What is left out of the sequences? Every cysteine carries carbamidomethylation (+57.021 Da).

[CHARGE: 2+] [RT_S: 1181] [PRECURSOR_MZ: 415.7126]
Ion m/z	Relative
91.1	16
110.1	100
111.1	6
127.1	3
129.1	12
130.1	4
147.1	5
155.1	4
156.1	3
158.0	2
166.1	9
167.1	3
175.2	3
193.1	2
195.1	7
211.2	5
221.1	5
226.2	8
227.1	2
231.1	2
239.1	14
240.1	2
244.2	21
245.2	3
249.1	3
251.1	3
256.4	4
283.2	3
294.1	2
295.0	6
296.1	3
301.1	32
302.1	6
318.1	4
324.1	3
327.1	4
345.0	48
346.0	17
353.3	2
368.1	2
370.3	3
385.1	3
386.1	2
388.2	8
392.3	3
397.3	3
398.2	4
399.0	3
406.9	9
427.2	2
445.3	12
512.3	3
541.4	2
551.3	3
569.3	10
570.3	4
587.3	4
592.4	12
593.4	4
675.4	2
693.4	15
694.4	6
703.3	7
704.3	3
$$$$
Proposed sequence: HTFGSGPK
Assignment confidence: near certain, 99%
Could also be: n/a
Mods: none
Chemical formula: C37H55N11O11
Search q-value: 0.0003
From protein: Uncharacterized protein (Tb03.25B21.124, Q57XJ6)
Species: Trypanosoma brucei
Precursor neutral mass: 829.411 Da
Explained peaks:
147.1	y1
244.2	y2
301.1	y3
388.2	y4
445.3	y5
592.4	y6
693.4	y7
239.1	b2
587.3	b6
129.1	y1-H2O
226.2	y2-H2O
283.2	y3-H2O
370.3	y4-H2O
427.2	y5-H2O
675.4	y7-H2O
221.1	b2-H2O
368.1	b3-H2O
512.3	b5-H2O
569.3	b6-H2O
211.2	a2
406.9	p-H2O++
570.3	b6-H2O iso1
593.4	y6 iso1
694.4	y7 iso1

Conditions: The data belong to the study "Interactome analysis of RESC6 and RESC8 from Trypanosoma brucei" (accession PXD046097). The specimen is from Trypanosoma brucei. Conditions of this sample: strain: procyclic form 29-13; material: mitochondrial extract; extract: streptavidin pulldown of biotinylated proteins; genotype: RESC8-TurboID, RESC14 RNAi. Digestion: trypsin. Recorded with HCD fragmentation (instrument: Orbitrap Fusion Lumos). Fragments were measured at unit resolution, so match them within 0.5 m/z.